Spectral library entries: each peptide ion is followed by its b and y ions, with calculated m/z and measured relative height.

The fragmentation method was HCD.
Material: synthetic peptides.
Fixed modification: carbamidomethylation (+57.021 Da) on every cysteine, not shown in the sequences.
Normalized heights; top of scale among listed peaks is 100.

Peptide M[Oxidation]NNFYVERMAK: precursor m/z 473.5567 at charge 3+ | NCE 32
147.1128	57	y(1)
218.1499	17	y(2)
253.1494	9	y(4)^2
262.0856	25	b(2)
317.6707	27	y(5)^2
349.1904	15	y(3)
367.2049	98	y(6)^2
448.7366	90	y(7)^2
505.2915	25	y(4)
522.2708	53	y(8)^2
523.1970	15	b(4)
535.7398	4	b(8)^2
579.2922	27	y(9)^2
634.3341	81	y(5)
636.3137	21	y(10)^2
733.4025	100	y(6)
896.4658	56	y(7)
1043.5343	9	y(8)

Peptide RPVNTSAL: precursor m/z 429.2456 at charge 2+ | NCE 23
132.1019	66	y(1)
203.1390	41	y(2)
328.1797	6	b(6)^2
363.6983	23	b(7)^2
467.2725	4	b(4)
568.3202	13	b(5)
655.3522	44	b(6)
726.3893	100	b(7)

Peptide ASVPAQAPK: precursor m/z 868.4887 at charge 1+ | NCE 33
147.1128	4	y(1)
244.1656	27	y(2)
258.1448	2	b(3)
315.2027	28	y(3)
355.1976	3	b(4)
426.2347	12	b(5)
443.2613	17	y(4)
514.2984	4	y(5)
554.2933	4	b(6)
611.3511	100	y(6)
625.3304	16	b(7)
710.4196	7	y(7)
722.3832	2	b(8)

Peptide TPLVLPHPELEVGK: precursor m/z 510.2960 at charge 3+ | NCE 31
147.1128	13	y(1)
199.1077	31	b(2)
204.1343	15	y(2)
303.2027	14	y(3)
312.1918	17	b(3)
379.7316	7	b(7)^2
386.2160	68	y(7)^2
411.2602	5	b(4)
432.2453	2	y(4)
454.7455	31	y(8)^2
492.7793	2	b(9)^2
503.2718	100	y(9)^2
524.3442	9	b(5)
545.3293	10	y(5)
549.3213	2	b(10)^2
559.8138	49	y(10)^2
609.3481	72	y(11)^2
613.8426	6	b(11)^2
621.3970	4	b(6)
665.8901	77	y(12)^2
674.3719	9	y(6)
714.4165	19	y(13)^2
758.4559	5	b(7)
771.4247	69	y(7)
908.4836	6	y(8)
1005.5364	36	y(9)
1118.6205	6	y(10)

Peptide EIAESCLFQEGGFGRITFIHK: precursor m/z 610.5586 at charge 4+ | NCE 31
147.1128	25	y(1)
243.1339	22	b(2)
284.1717	31	y(2)
314.1711	6	b(3)
397.2558	5	y(3)
443.2137	8	b(4)
486.2929	10	y(8)^2
497.2685	6	y(13)^3
530.2457	5	b(5)
546.2913	6	y(14)^3
588.3378	19	y(10)^2
616.8486	100	y(11)^2
681.3699	100	y(12)^2
690.2763	24	b(6)
745.3992	91	y(13)^2
803.3604	22	b(7)
818.9333	63	y(14)^2
875.4754	23	y(15)^2
999.0067	7	y(17)^2

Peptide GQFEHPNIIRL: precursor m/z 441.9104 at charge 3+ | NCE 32
132.1019	1	y(1)
186.0873	19	b(2)
288.2030	5	y(2)
333.1557	1	b(3)
363.2371	17	y(6)^2
401.2871	11	y(3)
431.7665	25	y(7)^2
496.2878	5	y(8)^2
514.3712	8	y(4)
569.8220	20	y(9)^2
628.4141	14	y(5)
725.4669	100	y(6)
862.5258	7	y(7)
991.5684	1	y(8)

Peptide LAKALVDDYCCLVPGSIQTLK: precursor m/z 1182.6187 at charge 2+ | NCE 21
313.2234	2	b(3)
361.2445	3	y(3)
384.2605	2	b(4)
489.3031	5	y(4)
497.3446	4	b(5)
596.4130	9	b(6)
689.4192	1	y(6)
711.4399	8	b(7)
746.4407	1	y(7)
826.4669	10	b(8)
843.4935	100	y(8)
942.5618	9	y(9)
989.5302	4	b(9)
1053.0239	2	b(19)^2
1055.6459	1	y(10)
1090.5581	5	y(19)^2
1109.5659	4	b(20)^2
1149.5609	2	b(10)
1215.6765	3	y(11)
1309.5916	2	b(11)
1375.7073	2	y(12)
1422.6755	6	b(12)
1521.7440	55	b(13)
1538.7705	5	y(13)
1618.7968	1	b(14)
1653.7975	5	y(14)
1675.8182	1	b(15)
1768.8245	6	y(15)
1867.8928	2	y(16)
1875.9343	2	b(17)

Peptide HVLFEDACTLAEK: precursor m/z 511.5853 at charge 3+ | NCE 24
147.1128	14	y(1)
237.1346	16	b(2)
276.1554	11	y(2)
281.1658	5	y(5)^2
313.6685	10	b(5)^2
347.1925	28	y(3)
350.2187	24	b(3)
361.1811	28	y(6)^2
371.1819	13	b(6)^2
396.6996	11	y(7)^2
406.7005	18	b(7)^2
454.2131	4	y(8)^2
460.2766	24	y(4)
497.2871	54	b(4)
537.2397	2	b(9)^2
561.3243	82	y(5)
626.3297	33	b(5)
721.3549	93	y(6)
741.3566	100	b(6)
792.3920	23	y(7)
812.3937	36	b(7)
907.4189	22	y(8)
972.4244	3	b(8)
1073.4720	3	b(9)

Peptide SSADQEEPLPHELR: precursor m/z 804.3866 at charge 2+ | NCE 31
175.0713	6	b(2)
175.1190	8	y(1)
246.1084	4	b(3)
288.2030	12	y(2)
361.1354	12	b(4)
417.2456	8	y(3)
431.2507	3	y(7)^2
489.1940	6	b(5)
554.3045	4	y(4)
560.2933	1	y(9)^2
618.2366	9	b(6)
624.3226	3	y(10)^2
651.3573	69	y(5)
681.8361	5	y(11)^2
717.3546	6	y(12)^2
747.2792	8	b(7)
760.8706	2	y(13)^2
764.4413	5	y(6)
861.4941	100	y(7)
957.4160	5	b(9)
990.5367	32	y(8)
1119.5793	23	y(9)
1191.5277	3	b(11)
1247.6378	5	y(10)
1320.5702	2	b(12)
1362.6648	5	y(11)
1433.6543	3	b(13)

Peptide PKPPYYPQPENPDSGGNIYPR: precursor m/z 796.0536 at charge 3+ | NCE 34
175.1190	11	y(1)
226.1550	45	b(2)
272.1717	29	y(2)
323.2078	3	b(3)
435.2350	23	y(3)
486.2529	5	b(8)^2
538.2620	20	y(10)^2
548.3191	12	y(4)
583.3239	4	b(5)
662.3621	6	y(5)
708.3311	7	y(13)^2
719.3835	18	y(6)
776.4050	33	y(7)
843.4399	3	b(7)
863.4370	86	y(8)
902.4185	6	y(16)^2
971.4985	22	b(8)
978.4639	33	y(9)
1075.5167	100	y(10)
1081.0029	9	y(19)^2
1189.5596	29	y(11)
1197.5939	6	b(10)
1311.6368	7	b(11)
1318.6022	7	y(12)
1415.6550	27	y(13)
1640.7664	6	y(15)

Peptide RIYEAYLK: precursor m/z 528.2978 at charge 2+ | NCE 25
147.1128	68	y(1)
260.1969	35	y(2)
317.1714	2	b(5)^2
398.7030	5	b(6)^2
423.2602	6	y(3)
433.2558	1	b(3)
455.2451	2	b(7)^2
494.2973	20	y(4)
562.2984	27	b(4)
623.3399	2	y(5)
633.3355	43	b(5)
786.4033	3	y(6)
796.3988	100	b(6)
899.4873	4	y(7)
909.4828	100	b(7)

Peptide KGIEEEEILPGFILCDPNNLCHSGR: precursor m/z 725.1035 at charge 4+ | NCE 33
175.1190	11	y(1)
228.6193	2	y(4)^2
232.1404	9	y(2)
308.6346	1	y(5)^2
319.1725	26	y(3)
352.1664	1	y(9)^3
365.1767	2	y(6)^2
408.1927	5	b(7)^2
422.1982	5	y(7)^2
428.2504	6	b(4)
456.2314	29	y(4)
464.7347	4	b(8)^2
479.2196	5	y(8)^2
481.5470	2	y(12)^3
519.2416	12	y(13)^3
527.7460	100	y(9)^2
557.2930	6	b(5)
568.2645	2	y(14)^3
585.2595	21	y(10)^2
598.3139	1	b(11)^2
616.2620	34	y(5)
619.6226	52	y(16)^3
665.2748	50	y(11)^2
671.8481	4	b(12)^2
686.3356	10	b(6)
721.8168	64	y(12)^2
729.3461	15	y(6)
778.3588	28	y(13)^2
815.3781	64	b(7)
843.3890	17	y(7)
851.8931	12	y(14)^2
880.4038	16	y(15)^2
928.4622	88	b(8)
928.9302	67	y(16)^2
957.4319	8	y(8)
1041.5463	45	b(9)
1054.4847	74	y(9)
1169.5116	17	y(10)
1195.6205	7	b(11)
1329.5422	19	y(11)
1342.6890	9	b(12)
1442.6263	11	y(12)